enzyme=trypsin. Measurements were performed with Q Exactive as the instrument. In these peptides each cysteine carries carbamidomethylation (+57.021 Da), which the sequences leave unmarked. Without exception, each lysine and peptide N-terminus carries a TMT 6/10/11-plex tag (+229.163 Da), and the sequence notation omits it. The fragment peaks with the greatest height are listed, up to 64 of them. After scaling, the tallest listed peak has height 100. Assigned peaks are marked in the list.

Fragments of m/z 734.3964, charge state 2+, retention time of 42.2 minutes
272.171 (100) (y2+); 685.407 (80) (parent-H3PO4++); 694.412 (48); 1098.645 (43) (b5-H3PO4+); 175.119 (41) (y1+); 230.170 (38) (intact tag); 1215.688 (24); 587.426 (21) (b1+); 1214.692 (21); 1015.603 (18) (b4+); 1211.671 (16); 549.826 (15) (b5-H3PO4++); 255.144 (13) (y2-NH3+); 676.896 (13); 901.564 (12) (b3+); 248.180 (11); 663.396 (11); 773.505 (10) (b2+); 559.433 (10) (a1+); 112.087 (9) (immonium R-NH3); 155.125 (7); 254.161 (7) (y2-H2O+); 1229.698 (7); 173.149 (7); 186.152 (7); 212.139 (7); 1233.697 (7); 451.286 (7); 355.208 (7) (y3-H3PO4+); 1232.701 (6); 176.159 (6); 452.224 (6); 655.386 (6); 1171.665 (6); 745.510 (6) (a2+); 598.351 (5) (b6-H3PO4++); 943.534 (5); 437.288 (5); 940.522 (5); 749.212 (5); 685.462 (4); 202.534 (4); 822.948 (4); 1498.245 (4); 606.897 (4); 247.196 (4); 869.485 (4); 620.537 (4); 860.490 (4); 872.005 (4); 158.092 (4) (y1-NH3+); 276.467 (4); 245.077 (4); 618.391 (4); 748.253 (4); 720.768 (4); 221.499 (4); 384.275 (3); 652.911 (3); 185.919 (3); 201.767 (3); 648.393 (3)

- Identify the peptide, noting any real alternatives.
  KWQNT[Phospho]PR (0.99)

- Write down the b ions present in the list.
  b1, b2, b3 and b4.